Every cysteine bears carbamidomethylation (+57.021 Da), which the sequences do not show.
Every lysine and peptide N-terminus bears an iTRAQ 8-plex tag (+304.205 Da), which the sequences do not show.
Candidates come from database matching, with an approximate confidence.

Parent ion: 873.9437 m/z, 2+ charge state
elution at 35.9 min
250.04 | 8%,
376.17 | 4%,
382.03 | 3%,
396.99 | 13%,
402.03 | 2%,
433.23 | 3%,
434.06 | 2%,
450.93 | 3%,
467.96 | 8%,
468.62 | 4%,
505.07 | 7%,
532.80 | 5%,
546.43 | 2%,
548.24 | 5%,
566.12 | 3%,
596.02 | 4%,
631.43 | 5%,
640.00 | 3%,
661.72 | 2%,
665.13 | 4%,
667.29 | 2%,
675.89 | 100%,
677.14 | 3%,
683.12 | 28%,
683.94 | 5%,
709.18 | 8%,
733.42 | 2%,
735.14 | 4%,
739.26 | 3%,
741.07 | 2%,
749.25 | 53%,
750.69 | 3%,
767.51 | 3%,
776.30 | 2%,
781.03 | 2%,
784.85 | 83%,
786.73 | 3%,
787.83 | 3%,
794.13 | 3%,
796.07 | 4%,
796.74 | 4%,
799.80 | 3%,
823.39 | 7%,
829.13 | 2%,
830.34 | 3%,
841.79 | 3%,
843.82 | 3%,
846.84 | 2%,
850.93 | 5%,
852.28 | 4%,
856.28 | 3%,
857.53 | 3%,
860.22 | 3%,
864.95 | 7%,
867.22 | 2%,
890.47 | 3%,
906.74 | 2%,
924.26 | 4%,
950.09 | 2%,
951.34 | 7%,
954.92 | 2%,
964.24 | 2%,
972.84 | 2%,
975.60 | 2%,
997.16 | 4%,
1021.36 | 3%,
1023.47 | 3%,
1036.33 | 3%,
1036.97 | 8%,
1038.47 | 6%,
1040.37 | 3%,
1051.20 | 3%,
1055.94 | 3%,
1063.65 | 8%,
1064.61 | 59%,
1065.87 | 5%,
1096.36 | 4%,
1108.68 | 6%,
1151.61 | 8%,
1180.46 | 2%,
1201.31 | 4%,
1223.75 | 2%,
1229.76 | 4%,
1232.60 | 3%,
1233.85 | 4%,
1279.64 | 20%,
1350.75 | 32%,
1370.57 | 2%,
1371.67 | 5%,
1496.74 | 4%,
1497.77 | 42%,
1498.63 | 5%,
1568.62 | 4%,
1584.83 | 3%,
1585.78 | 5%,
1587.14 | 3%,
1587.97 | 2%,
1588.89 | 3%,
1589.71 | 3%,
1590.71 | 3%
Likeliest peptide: AGLYNQISQAFAC (firm, 99%)
Modified residues: only the fixed ones; Molecular formula: C70[13C]7H119N20[15N]O23S; Intensity explained: 34%; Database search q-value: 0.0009; Protein match: GMP synthase [glutamine-hydrolyzing] (GUA1, P38625); Organism: Saccharomyces cerevisiae; Observed mass: 1745.873 Da; Termini: one end was not made by the enzyme; Order not fixed by the main ion series: A12-C13
Assignments: 250.04 -> y(2)+, 376.17 -> b(1)+, 396.99 -> y(3)+, 433.23 -> b(2)+, 546.43 -> b(3)+, 665.13 -> y(6)-H2O+, 683.12 -> y(6)+, 683.94 -> y(6)+ isotope, 823.39 -> b(5)+, 951.34 -> b(6)+, 1021.36 -> y(9)-NH3+, 1038.47 -> y(9)+, 1064.61 -> b(7)+, 1151.61 -> b(8)+, 1279.64 -> b(9)+, 1350.75 -> b(10)+, 1371.67 -> y(12)+, 1497.77 -> b(11)+, 1498.63 -> b(11)+ isotope

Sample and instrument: The sample was obtained from Saccharomyces cerevisiae. The study presents a quality control platform for isobaric-tag (TMTpro) quantification built on a Triple Knock-Out yeast digest standard, in which knockout channels reveal ratio compression from ion interference. Labelled standard digests are acquired with different acquisition methods to compare interference and instrument performance. Protease for the digest: trypsin. Fragmented using CID. The fragment scans are low resolution (about ±0.5 m/z).